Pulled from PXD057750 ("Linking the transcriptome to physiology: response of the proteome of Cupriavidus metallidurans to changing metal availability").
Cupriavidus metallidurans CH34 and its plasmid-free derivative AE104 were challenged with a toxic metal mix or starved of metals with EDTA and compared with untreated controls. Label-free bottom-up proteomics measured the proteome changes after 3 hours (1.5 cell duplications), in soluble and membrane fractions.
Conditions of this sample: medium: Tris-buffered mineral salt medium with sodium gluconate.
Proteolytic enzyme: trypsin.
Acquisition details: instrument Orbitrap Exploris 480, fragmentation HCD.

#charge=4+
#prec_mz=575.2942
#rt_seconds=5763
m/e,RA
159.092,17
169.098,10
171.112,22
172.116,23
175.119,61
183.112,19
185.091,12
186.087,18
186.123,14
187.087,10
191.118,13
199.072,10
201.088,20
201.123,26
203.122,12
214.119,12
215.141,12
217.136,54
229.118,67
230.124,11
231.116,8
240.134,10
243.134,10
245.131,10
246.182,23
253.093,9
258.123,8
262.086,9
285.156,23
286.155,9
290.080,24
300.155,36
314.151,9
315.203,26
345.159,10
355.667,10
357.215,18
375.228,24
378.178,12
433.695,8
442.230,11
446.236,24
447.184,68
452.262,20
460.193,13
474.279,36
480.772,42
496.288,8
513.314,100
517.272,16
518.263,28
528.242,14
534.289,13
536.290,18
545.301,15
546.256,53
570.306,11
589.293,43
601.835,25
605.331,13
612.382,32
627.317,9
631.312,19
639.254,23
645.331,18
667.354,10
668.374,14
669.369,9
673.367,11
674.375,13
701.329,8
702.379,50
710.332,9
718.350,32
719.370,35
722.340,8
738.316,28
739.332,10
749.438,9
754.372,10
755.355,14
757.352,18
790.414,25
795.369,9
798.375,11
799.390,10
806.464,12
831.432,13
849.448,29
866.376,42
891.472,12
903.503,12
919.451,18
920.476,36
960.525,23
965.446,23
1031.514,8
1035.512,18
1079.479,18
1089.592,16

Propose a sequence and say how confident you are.
1. AWEHDVQVMIEGPGHVPLQR - 99%

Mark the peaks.
y1 175.119
y4 513.314
y5 612.382
y6 749.438
y6^2+ 375.228
y7 806.464
y8 903.503
y8^2+ 452.262
y9 960.525
y9^2+ 480.772
y10 1089.592
y10^2+ 545.301
y11^2+ 601.835
y12^2+ 667.354
b2 258.123
b5 639.254
b6 738.316
b7 866.376
b7^2+ 433.695
b8 965.446
y2-17 286.155
y4-17 496.288
y10-18^2+ 536.290
int. DVQV 442.230
immonium W 159.092
Probable second peptide in the scan: LDAFLDAIDR (2+, m/z 574.80): b2 229.118, b3 300.155, y5 589.293, y6 702.379, y7 849.448, y9 1035.512